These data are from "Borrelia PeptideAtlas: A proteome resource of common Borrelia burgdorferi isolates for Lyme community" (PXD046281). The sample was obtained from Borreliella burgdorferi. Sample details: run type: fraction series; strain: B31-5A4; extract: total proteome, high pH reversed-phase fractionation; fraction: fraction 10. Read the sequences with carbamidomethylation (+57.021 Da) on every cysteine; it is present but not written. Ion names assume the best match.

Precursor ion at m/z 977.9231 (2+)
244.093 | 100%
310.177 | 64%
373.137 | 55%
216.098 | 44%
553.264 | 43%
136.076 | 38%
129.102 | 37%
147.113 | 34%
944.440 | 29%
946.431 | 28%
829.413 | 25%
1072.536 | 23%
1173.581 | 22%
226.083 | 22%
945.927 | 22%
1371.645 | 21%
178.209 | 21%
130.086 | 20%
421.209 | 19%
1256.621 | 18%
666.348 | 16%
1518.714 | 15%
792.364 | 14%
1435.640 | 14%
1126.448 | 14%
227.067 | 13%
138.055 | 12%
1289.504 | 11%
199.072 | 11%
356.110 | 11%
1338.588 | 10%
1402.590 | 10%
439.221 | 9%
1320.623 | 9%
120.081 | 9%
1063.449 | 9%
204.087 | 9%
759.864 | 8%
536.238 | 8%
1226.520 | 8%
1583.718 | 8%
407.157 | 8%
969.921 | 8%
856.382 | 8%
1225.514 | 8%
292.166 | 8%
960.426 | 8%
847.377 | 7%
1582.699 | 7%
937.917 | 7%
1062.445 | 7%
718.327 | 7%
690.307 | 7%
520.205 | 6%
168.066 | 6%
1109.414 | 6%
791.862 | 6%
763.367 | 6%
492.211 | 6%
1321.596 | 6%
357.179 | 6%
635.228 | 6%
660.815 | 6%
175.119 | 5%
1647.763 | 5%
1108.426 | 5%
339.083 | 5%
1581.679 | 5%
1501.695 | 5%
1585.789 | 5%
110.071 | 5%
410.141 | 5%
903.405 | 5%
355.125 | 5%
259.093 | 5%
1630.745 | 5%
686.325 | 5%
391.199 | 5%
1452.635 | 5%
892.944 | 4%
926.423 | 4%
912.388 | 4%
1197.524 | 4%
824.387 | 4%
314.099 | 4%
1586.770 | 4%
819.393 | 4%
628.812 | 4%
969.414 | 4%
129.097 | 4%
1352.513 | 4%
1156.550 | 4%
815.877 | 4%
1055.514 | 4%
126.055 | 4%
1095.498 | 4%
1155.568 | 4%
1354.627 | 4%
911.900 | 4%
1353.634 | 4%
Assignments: 147.113 y1+ | 310.177 y2+ | 439.221 y3+ | 553.264 y4+ | 666.348 y5+ | 829.413 y6+ | 944.440 y7+ | 1072.536 y8+ | 1173.581 y9+ | 1320.623 y10+ | 660.815 y10++ | 1435.640 y11+ | 718.327 y11++ | 791.862 y12++ | 856.382 y13++ | 244.093 b2+ | 373.137 b3+ | 520.205 b4+ | 635.228 b5+ | 1126.448 b9+ | 1289.504 b10+ | 1402.590 b11+ | 129.102 y1-H2O+ | 130.086 y1-NH3+ | 292.166 y2-H2O+ | 421.209 y3-H2O+ | 536.238 y4-NH3+ | 926.423 y7-H2O+ | 1055.514 y8-NH3+ | 1155.568 y9-H2O+ | 1156.550 y9-NH3+ | 1256.621 y10-CH4SO+ | 628.812 y10-CH4SO++ | 1371.645 y11-CH4SO+ | 686.325 y11-CH4SO++ | 1518.714 y12-CH4SO+ | 759.864 y12-CH4SO++ | 1647.763 y13-CH4SO+ | 824.387 y13-CH4SO++ | 847.377 y13-H2O++ | 911.900 y14-H2O++ | 912.388 y14-NH3++ | 226.083 b2-H2O+ | 227.067 b2-NH3+ | 355.125 b3-H2O+ | 356.110 b3-NH3+ | 1062.445 b9-CH4SO+ | 1108.426 b9-H2O+ | 1109.414 b9-NH3+ | 1225.514 b10-CH4SO+ | 1338.588 b11-CH4SO+ | 1452.635 b12-CH4SO+ | 1581.679 b13-CH4SO+ | 216.098 a2+ | 492.211 a4+ | 945.927 precursor-CH4SO++ | 969.414 precursor-NH3++ | 259.093 int. EE | 357.179 int. INE | 391.199 int. YIN | 407.157 int. NEY | 410.141 int. FDM[+15.9949] | 120.081 immonium F | 136.076 immonium Y | 946.431 precursor-CH4SO++ isotope | 969.921 precursor-NH3++ isotope | 1063.449 b9-CH4SO+ isotope | 1226.520 b10-CH4SO+ isotope | 1582.699 b13-CH4SO+ isotope | 1583.718 b13-CH4SO+ 2nd isotope
Best match: NEEFDM[+15.9949]TKDYINEYK
Assignment confidence: firm, 99%
Modifications: oxidation on M6
Elemental formula: C85H123N19O32S
Calculated mass: 1953.8302 Da
Intensity explained: 85%
Order not fixed by the main ion series: N1-E2